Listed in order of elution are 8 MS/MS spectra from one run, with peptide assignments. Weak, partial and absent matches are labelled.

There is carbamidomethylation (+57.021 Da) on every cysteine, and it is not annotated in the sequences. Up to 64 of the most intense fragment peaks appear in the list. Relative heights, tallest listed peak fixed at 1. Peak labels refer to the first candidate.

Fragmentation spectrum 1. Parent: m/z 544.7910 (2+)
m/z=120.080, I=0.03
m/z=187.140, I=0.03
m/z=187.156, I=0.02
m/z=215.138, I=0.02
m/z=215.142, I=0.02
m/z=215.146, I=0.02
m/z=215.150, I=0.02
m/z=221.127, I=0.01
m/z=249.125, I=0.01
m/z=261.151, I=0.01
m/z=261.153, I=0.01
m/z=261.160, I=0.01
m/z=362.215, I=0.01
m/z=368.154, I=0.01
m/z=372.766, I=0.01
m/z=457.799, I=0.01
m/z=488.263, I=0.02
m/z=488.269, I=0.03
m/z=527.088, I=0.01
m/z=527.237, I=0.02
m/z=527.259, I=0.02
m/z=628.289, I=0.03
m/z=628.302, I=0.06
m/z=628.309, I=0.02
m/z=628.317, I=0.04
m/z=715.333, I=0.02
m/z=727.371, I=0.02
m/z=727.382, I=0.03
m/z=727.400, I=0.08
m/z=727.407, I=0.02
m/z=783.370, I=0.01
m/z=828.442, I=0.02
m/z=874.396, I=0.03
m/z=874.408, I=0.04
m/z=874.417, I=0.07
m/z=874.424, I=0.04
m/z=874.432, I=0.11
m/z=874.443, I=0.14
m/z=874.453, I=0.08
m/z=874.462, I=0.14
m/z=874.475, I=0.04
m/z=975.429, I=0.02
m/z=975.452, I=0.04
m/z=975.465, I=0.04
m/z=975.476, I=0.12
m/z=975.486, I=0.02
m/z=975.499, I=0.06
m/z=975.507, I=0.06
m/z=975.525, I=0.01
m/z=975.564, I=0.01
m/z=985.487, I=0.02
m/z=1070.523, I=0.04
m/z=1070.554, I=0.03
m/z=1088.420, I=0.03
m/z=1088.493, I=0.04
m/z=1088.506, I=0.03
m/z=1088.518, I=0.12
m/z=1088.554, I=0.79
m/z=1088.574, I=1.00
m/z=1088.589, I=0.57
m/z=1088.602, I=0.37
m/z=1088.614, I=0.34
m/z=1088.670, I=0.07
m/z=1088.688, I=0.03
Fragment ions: 1088.574 prec | 874.443 y7 | 628.302 y5 | 120.080 imm F | 215.138 b2 | 727.371 y6 | 975.486 y8 | 527.259 y4 | 261.153 y2
Top hit: ITFVTHENK
P(correct): 85%
Runners-up: none

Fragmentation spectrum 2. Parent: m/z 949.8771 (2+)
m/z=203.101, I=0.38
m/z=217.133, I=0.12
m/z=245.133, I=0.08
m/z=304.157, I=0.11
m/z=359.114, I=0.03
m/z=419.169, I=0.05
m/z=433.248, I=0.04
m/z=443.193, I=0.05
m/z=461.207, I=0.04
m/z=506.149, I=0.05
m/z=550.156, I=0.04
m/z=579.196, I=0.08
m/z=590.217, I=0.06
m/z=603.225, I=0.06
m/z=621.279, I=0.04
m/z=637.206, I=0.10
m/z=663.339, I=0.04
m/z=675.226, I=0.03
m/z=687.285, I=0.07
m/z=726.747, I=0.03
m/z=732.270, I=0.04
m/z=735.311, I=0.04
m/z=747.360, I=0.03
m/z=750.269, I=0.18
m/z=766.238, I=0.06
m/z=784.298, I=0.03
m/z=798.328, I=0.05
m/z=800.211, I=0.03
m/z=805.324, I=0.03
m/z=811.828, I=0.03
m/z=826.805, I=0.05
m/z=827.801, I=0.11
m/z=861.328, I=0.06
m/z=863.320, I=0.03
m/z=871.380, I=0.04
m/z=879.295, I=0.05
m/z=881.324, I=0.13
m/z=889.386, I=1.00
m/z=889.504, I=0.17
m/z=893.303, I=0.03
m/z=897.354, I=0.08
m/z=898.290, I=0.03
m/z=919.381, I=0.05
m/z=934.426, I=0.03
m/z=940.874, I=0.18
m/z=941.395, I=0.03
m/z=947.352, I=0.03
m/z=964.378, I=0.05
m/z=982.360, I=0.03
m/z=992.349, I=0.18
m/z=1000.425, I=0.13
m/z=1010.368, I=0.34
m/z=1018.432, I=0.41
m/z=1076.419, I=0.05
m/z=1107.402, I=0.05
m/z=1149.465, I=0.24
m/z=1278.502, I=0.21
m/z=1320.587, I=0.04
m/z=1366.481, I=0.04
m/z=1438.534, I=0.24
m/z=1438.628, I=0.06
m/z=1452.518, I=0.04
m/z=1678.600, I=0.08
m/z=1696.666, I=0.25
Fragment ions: 889.386 y8 | 1018.432 y9 | 203.101 y2 | 1010.368 b8 | 1696.666 b14 | 1438.534 y12 | 1149.465 y10 | 1278.502 y11 | 992.349 b8-H2O | 940.874 prec-H2O++ | 750.269 b6 | 1000.425 y9-H2O | 881.324 b7 | 217.133 a2 | 827.801 y14++ | 245.133 b2 | 897.354 b15++ | 1678.600 b14-H2O | 687.285 int PGRCDT | 603.225 b5-H2O | 443.193 b4-H2O | 1107.402 b9 | 419.169 y4 | 735.311 y6 | 732.270 b6-H2O | 871.380 y8-H2O | 461.207 b4 | 863.320 b7-H2O | 784.298 y13++
Top hit: IMSECEMEPGRCDTPS
P(correct): 99%
Runners-up: none

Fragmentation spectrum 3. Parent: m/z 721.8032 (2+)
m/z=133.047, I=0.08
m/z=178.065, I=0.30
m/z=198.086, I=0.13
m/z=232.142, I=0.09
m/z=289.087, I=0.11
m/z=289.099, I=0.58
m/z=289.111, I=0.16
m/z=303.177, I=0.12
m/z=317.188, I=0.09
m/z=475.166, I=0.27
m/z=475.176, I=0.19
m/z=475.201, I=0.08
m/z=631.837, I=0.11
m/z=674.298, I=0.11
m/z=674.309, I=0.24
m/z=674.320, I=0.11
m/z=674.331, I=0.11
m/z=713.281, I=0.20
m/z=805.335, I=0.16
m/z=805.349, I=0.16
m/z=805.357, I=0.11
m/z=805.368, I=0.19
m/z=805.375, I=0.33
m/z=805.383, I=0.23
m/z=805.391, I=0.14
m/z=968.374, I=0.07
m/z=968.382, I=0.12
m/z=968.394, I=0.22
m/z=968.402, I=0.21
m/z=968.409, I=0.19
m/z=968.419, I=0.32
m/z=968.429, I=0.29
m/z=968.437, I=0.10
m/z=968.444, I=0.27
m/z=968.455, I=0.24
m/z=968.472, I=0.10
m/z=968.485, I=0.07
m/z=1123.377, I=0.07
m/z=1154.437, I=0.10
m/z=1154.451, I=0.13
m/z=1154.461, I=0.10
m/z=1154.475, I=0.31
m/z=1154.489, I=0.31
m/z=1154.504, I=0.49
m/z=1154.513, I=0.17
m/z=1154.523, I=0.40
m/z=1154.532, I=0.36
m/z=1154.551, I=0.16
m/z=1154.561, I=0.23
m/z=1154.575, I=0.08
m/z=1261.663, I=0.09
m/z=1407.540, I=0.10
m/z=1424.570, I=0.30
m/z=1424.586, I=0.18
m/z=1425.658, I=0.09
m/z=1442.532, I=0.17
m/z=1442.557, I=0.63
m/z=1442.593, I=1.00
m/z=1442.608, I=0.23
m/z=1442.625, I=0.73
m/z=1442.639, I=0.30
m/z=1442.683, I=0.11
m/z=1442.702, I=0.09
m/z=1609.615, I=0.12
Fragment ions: 1442.593 prec | 289.099 b2 | 1154.504 y9 | 968.429 y8 | 713.281 prec-NH3++ | 475.176 b3 | 303.177 y3 | 805.357 y7 | 674.320 y6 | 232.142 y2 | 1123.377 b8-NH3
Top hit: CQWYMNEQAGR
P(correct): 99%
Runners-up: none

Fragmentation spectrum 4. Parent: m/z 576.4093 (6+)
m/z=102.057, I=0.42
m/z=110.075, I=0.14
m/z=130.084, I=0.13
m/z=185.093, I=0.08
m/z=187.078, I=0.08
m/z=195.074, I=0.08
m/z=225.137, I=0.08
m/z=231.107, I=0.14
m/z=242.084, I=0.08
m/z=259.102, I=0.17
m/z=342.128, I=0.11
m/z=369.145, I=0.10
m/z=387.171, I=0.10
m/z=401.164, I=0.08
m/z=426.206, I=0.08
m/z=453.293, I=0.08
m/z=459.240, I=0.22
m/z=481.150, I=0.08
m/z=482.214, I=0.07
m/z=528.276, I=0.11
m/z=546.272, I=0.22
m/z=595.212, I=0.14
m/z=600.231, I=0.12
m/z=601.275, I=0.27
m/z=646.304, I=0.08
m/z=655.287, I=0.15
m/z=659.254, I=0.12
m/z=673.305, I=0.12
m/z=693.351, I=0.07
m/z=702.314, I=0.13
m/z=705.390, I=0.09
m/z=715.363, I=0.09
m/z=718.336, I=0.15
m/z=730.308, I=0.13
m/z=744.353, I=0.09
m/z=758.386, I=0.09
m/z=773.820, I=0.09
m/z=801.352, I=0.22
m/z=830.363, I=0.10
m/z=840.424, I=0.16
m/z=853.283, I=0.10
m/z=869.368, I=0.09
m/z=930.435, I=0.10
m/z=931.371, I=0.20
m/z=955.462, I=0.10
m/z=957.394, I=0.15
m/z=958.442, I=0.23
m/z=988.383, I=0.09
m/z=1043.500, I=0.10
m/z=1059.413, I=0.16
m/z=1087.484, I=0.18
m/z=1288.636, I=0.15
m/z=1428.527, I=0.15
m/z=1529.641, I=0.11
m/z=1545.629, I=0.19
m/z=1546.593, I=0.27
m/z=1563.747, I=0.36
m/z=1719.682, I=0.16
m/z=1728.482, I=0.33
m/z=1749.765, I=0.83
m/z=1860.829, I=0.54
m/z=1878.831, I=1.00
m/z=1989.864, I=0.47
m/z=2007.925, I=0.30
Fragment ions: -
Top hit: no confident match

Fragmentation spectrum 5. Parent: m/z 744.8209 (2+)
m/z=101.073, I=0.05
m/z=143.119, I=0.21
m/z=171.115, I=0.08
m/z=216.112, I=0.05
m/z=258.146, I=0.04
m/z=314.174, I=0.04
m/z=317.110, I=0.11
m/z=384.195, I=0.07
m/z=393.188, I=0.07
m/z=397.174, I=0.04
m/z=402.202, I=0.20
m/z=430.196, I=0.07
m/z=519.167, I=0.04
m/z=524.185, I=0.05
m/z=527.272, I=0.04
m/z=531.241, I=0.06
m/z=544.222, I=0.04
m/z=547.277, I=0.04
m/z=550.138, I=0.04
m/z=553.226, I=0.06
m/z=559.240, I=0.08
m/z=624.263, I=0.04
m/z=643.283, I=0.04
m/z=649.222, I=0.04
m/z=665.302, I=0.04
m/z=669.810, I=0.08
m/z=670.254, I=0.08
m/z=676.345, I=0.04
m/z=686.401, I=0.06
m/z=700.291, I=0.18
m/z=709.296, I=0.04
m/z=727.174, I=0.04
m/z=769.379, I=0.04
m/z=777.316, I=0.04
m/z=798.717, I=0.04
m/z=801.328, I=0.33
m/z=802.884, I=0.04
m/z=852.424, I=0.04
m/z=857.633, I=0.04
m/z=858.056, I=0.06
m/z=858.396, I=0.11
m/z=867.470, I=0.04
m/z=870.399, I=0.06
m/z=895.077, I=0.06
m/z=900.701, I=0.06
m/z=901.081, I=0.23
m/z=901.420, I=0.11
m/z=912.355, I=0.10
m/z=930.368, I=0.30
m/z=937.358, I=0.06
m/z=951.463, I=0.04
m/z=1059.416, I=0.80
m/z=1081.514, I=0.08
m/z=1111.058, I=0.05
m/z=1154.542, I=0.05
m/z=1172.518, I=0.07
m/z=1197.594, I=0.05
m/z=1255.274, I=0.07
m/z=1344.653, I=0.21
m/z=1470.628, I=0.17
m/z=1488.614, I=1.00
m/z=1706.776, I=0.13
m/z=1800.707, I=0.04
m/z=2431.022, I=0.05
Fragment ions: 1488.614 prec | 1059.416 y8 | 801.328 y6 | 930.368 y7 | 402.202 a5 | 700.291 y5 | 317.110 b4 | 912.355 y7-H2O | 559.240 b6 | 430.196 b5 | 393.188 y3 | 1172.518 y9 | 553.226 y4 | 531.241 a6
Top hit: SGN[Deamidated]GLEETFCSMR
P(correct): 90%
Runners-up: none

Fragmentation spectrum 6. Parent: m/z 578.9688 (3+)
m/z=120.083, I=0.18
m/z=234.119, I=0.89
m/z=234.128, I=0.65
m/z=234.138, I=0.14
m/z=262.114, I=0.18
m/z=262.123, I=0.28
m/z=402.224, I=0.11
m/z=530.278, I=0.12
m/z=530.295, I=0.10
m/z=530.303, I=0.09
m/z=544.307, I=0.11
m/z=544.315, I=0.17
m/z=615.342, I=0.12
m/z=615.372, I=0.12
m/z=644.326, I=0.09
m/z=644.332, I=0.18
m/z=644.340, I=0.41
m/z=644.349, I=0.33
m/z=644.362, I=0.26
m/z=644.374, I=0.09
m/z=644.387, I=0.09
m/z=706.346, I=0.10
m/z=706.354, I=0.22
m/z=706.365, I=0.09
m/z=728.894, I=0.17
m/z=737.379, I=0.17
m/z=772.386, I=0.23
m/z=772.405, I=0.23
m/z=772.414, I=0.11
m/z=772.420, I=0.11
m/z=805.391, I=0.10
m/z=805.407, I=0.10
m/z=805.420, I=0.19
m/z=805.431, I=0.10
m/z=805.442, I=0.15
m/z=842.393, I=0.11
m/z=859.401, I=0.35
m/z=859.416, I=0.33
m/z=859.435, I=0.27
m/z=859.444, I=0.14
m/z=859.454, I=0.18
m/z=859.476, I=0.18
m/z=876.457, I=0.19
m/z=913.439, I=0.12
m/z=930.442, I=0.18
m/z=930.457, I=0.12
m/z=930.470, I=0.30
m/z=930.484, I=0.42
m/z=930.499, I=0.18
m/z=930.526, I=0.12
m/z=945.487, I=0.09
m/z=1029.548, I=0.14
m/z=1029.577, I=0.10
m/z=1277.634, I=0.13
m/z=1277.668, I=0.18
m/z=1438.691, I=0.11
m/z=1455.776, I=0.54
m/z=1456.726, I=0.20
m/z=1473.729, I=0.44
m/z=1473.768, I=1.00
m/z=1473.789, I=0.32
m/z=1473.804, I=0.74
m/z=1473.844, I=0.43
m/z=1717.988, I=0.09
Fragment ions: 234.128 a2 | 1455.776 y13-H2O | 644.349 y5 | 1473.789 y13 | 930.470 y8 | 262.123 b2 | 859.435 y7 | 772.405 y6 | 706.354 b6 | 1456.726 y13-NH3 | 805.420 b7 | 876.457 b8 | 120.083 imm F | 1277.668 y11 | 728.894 y13-NH3++ | 544.315 int PVTFV | 1029.548 y9 | 913.439 y8-NH3 | 530.303 y4 | 945.487 b9-H2O
Top hit: NFPVTFVASQNQNLR
P(correct): 99%
Runners-up: none

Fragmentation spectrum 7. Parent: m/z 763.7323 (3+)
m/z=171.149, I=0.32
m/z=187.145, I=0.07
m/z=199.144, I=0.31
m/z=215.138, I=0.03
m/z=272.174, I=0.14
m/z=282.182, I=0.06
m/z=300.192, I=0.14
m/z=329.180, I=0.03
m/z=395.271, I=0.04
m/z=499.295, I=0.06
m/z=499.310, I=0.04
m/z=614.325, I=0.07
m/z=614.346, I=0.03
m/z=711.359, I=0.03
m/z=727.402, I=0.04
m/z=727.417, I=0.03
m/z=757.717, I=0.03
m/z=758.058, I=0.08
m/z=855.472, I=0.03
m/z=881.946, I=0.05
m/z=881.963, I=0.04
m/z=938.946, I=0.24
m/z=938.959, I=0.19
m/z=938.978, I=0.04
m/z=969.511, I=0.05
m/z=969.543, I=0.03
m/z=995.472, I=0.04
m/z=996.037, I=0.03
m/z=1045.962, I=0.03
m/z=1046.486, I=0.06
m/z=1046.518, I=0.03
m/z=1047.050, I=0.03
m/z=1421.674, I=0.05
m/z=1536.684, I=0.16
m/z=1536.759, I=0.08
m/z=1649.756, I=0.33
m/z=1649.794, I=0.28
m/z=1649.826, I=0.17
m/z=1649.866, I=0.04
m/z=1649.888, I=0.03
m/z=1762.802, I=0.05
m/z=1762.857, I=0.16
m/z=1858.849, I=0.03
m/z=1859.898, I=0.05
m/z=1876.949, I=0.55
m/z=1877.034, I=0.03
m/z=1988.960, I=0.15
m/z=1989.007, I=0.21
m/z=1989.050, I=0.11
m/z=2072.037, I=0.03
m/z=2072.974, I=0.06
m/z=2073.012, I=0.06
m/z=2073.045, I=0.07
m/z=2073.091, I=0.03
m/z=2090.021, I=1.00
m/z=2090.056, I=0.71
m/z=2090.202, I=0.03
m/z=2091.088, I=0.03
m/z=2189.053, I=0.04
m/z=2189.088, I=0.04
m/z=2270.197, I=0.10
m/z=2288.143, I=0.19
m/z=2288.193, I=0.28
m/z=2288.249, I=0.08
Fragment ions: -
Top hit: no reliable match

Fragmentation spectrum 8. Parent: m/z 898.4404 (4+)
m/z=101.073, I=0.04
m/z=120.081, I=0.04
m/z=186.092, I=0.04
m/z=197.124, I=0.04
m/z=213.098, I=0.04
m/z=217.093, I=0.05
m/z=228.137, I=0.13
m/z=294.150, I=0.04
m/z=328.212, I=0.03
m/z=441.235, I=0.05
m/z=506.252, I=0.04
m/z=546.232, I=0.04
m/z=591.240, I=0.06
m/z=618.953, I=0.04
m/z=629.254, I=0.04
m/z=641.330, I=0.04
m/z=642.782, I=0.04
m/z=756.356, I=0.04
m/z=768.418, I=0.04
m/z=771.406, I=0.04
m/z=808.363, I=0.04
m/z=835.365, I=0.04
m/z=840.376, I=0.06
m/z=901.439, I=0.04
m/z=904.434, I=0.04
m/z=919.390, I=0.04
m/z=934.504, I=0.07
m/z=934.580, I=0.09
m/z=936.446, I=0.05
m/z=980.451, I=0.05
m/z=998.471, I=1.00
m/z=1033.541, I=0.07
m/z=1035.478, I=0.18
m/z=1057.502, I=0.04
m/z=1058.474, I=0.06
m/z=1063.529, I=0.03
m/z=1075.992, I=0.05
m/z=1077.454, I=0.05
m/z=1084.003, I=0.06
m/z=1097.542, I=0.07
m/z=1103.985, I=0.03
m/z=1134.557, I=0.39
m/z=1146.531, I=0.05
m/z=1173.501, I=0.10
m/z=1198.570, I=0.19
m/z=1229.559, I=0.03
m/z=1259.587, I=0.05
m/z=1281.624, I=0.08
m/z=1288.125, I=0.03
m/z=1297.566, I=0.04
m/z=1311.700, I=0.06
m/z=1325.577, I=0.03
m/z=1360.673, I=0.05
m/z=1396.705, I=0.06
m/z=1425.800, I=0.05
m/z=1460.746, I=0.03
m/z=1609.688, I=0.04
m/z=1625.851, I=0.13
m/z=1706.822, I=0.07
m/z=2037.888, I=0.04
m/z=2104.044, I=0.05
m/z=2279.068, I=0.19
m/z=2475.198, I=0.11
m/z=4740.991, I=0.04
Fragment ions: 998.471 y8 | 1134.557 b11 | 1198.570 y10 | 1035.478 b10 | 228.137 b2 | 1281.624 b12 | 1097.542 y9 | 1311.700 y11 | 1084.003 b20++ | 1146.531 y20-H2O++ | 901.439 y7 | 120.081 imm F | 756.356 b14++ | 294.150 y2 | 1288.125 b24-H2O++
Top hit: VQVVNHN[Deamidated]GDAVFDDNVEQGQLLTVPQNFAFM[Oxidation]K
P(correct): 70%
Runners-up: VQVVN[Deamidated]HNGDAVFDDNVEQGQLLTVPQNFAFM[Oxidation]K (15%)

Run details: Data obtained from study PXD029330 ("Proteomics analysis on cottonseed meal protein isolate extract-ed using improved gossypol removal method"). The sample analysed here came from Gossypium hirsutum. The study developed an alkaline extraction with an acidified ethanol gossypol-removal step to make a cottonseed meal protein isolate fit for human food. Label-free shotgun proteomics compared the isolate before and after gossypol removal, with three biological replicates each. Digestibility fractions from an in vitro pepsin and trypsin/chymotrypsin assay were also profiled. Sample conditions: material: cottonseed meal protein isolate; treatment: gossypol removal (phosphoric acid in ethanol). Digestion was done with trypsin. Spectrometer: TripleTOF 6600.